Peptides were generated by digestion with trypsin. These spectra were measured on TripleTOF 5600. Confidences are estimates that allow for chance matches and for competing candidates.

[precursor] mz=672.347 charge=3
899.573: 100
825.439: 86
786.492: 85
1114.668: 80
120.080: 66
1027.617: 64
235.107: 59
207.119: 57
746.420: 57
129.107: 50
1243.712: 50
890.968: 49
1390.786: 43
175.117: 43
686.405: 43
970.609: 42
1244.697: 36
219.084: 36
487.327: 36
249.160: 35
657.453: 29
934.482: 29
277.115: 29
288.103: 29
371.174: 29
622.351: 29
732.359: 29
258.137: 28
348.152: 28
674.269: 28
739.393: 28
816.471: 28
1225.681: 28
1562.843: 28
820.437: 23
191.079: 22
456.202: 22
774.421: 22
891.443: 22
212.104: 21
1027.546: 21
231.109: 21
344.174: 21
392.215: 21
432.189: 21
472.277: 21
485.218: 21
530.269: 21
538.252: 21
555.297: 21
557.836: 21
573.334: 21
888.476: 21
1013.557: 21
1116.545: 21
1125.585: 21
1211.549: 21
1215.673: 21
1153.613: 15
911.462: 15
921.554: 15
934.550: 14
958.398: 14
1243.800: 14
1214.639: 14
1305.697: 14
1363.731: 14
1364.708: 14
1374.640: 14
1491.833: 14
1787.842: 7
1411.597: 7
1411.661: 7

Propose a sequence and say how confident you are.
FSMSATFESGALEGLIAKR
Probability correct: 99%
Lower-ranked matches: none found

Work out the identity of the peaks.
175.117 [y1], 487.327 [y4], 657.453 [y6], 786.492 [y7], 899.573 [y8], 970.609 [y9], 1027.617 [y10], 1114.668 [y11], 557.836 [y11²⁺], 1243.712 [y12], 622.351 [y12²⁺], 1390.786 [y13], 1491.833 [y14], 746.420 [y14²⁺], 1562.843 [y15], 825.439 [y16²⁺], 890.968 [y17²⁺], 934.482 [y18²⁺], 235.107 [b2], 1225.681 [y12-H2O], 1211.549 [b12-H2O], 120.080 [immonium F]

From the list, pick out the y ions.
y1, y4, y6, y7, y8, y9, y10, y11, y12, y13, y14, y15, y16, y17 and y18.